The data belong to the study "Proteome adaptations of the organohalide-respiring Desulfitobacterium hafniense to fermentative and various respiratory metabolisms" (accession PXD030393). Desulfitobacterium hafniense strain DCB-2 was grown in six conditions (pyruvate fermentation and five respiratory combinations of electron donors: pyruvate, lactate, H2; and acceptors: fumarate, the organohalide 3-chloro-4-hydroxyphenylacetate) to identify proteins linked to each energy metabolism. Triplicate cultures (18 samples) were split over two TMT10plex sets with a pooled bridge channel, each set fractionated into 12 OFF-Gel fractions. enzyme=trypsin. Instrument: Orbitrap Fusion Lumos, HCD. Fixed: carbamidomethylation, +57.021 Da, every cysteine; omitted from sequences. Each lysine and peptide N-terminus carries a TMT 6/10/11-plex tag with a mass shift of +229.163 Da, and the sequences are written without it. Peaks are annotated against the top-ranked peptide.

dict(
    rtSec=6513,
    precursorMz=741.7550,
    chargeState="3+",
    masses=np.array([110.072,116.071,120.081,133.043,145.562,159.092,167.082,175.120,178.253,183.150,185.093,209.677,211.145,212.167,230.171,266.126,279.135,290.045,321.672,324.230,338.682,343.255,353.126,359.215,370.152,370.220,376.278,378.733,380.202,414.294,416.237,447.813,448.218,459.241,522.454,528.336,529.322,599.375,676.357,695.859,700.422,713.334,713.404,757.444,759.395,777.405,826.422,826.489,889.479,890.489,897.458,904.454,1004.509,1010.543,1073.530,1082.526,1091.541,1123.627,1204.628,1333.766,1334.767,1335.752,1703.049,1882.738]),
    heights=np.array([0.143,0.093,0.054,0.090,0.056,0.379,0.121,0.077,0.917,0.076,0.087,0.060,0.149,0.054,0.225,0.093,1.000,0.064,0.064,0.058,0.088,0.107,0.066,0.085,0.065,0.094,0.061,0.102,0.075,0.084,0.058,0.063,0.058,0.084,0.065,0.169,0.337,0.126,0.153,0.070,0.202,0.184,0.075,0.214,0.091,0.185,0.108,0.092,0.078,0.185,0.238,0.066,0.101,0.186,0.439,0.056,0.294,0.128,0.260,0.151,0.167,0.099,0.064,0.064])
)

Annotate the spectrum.
y1 +R 175.120 | y4 +SGE 448.218 | y6 +HQ 713.334 | y7 +L 826.422 | y8 +A 897.458 | y9 +L 1010.543 | y10 +I 1123.627 | y12 +PL 1333.766 | b1 +Q[Deamidated] 359.215 | b2 +G 416.237 | b3 +I 529.322 | b4 +M[Oxidation] 676.357 | b5 +T 777.405 | b6 +L 890.489 | b5-CH4SO 713.404 | b5-H2O 759.395 | b6-CH4SO 826.489 | internal-LPL 324.230 | H immonium 110.072 | cleaved tag 230.171 | y12 isotope 1334.767

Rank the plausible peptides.
1. Q[Deamidated]GIM[Oxidation]TLPLILALHQSGER 0.99

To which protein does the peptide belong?
Polyprenyl synthetase (Dhaf_3361, B8G2M9), residues 233 to 250.

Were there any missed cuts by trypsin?
No missed sites.